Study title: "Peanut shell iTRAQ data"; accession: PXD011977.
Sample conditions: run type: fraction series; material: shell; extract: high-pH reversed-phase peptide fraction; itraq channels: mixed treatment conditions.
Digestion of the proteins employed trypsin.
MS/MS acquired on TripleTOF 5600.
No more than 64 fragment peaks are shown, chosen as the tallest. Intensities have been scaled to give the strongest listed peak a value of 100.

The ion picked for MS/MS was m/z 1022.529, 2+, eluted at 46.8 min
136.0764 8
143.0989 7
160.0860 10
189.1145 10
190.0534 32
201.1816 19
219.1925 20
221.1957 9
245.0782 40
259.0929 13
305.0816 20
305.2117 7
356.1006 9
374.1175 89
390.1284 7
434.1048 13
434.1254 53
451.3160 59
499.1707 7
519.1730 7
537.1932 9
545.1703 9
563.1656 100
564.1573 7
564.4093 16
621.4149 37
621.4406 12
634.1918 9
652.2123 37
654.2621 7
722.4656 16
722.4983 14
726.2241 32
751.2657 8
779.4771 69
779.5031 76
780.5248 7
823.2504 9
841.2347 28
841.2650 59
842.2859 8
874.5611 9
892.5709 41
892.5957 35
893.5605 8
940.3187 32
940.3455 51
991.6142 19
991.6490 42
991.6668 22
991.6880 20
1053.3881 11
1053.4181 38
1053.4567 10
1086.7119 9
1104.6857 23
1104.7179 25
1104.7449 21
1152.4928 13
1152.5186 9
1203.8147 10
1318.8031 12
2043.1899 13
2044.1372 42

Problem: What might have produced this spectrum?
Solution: [Acetyl]-M[Oxidation]DEEYDVIVLGTGLK[iTRAQ8plex], probability 0.99

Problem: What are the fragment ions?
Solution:
563.17,b4+
374.12,internal DEE
779.50,y5+
451.32,y1+
841.27,b6+
434.13,b3+
991.65,y7+
892.57,y6+
245.08,internal DE
1053.42,b8+
621.41,y3+
190.05,b1+
726.22,b5+
940.32,b7+
1104.72,y8+
305.08,b2+
564.41,y2+
722.47,y4+
259.09,internal EE
1152.49,b9+
1318.80,y10+
1203.81,y9+
874.56,y6-H2O+
1086.71,y8-H2O+
823.25,b6-H2O+
136.08,Y immonium
305.21,tag ion
499.17,b4-CH4SO+

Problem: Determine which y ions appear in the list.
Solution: y1, y2, y3, y4, y5, y6, y7, y8, y9 and y10.

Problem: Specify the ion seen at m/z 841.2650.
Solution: m/z 841.2650 is identified as b6+, representing the first 6 residues (MDEEYD), charge 1+.

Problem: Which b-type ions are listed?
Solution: b1, b2, b3, b4, b5, b6, b7, b8 and b9.